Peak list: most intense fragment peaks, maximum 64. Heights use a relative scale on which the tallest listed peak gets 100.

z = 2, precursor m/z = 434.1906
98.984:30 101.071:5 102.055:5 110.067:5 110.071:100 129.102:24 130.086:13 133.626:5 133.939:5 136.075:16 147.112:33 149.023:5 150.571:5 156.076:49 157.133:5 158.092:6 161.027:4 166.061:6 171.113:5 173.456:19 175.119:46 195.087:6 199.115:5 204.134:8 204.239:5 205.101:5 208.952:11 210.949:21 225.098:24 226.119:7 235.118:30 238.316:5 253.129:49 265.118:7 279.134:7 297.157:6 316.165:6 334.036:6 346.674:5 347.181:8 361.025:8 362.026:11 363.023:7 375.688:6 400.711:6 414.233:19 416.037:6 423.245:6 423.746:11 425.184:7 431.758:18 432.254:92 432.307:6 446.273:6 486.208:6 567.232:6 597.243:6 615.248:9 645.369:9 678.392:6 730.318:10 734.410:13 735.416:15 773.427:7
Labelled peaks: 102.06 (Imm-E), 110.07 (Imm-H), 156.08 (y1), 225.10 (b2), 235.12 (y2-18), 253.13 (y2), 425.18 (parent-18^2), 486.21 (b4), 597.24 (b5-18), 615.25 (b5), 730.32 (y6)
Sequence: HSFNEPH (strong, 95%)
Mods: none
Molecular formula: C38H50N12O12
Theoretical neutral mass: 866.3671 Da
Mass error: -0.5 ppm
Bonds covered: 5 of 6
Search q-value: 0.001
Protein: Phosphoglucomutase (pgm, P36938)
Residues: 54-60
Organism: Escherichia coli
Termini: one end was not made by the enzyme

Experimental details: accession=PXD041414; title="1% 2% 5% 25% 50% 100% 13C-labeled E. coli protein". The sample material stems from Escherichia coli. E. coli grown in M9 with 12C/13C glucose mixes; TCA-acetone protein extraction, FASP trypsin digestion; UltiMate 3000 nanoLC with Orbitrap Fusion Tribrid, data-dependent acquisition. The peptides come from proteins digested with trypsin. Instrument used: Orbitrap Fusion. Fragmentation used: HCD.